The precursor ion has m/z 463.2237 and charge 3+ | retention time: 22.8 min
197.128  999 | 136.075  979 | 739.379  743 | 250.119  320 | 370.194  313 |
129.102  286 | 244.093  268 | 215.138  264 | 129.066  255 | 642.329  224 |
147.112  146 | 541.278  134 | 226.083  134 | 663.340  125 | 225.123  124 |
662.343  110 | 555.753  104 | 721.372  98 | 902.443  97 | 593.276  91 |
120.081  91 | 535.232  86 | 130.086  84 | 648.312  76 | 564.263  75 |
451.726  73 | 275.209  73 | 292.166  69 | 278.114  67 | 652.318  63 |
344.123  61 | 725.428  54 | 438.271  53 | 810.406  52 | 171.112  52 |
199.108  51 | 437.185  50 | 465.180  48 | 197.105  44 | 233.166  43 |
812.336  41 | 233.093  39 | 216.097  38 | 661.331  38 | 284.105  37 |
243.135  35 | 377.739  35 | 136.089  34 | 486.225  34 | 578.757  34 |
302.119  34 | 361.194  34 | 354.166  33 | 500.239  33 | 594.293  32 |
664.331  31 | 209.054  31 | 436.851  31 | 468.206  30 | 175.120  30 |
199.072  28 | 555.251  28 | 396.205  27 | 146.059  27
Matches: {"EIENYPTCYKK": "firm"}
Modified residues: none | Calculated monoisotopic mass: 1386.6490 Da | Share of listed intensity explained: 65% | Backbone bonds with an ion: 8 of 10 | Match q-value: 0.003 | Neutral mass: 1386.649 Da | Stretches of unproven order: E1-I2, E3-N4
Explained peaks: immonium Y at 136.075; y6 at 739.379; int. NY-CO at 250.119; y6^2+ at 370.194; y1-H2O at 129.102; int. EN at 244.093; a2 at 215.138; y5 at 642.329; y1 at 147.112; y4 at 541.278; int. EN-H2O at 226.083; b2-H2O at 225.123; y6-H2O at 721.372; y7 at 902.443; int. PTCYK at 593.276; y1-NH3 at 130.086; y9-H2O^2+ at 564.263; y7^2+ at 451.726; y2 at 275.209; int. YK at 292.166; int. NY at 278.114; y3 at 438.271; int. PT-CO at 171.112; int. PT at 199.108; int. YPTC at 465.180; int. EN-CO at 216.097; int. PTC-H2O at 284.105; b2 at 243.135; b4 at 486.225; int. PTC at 302.119; b3-H2O at 354.166; y8-NH3^2+ at 500.239; b4-H2O at 468.206

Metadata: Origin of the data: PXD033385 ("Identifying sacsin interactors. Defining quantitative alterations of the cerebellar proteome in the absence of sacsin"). Species listed for the study: Homo sapiens and Mus musculus. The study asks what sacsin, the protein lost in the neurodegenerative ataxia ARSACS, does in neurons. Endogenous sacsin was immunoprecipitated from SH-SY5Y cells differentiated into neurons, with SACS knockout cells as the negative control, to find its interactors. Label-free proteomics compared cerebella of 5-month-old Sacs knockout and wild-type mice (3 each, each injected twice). The sample: strain: C57BL/6; material: cerebellum; genotype: wild type; extract: whole tissue lysate (8 M urea); method: Orbitrap Exploris 480. Digestion: trypsin. Fragmentation = HCD.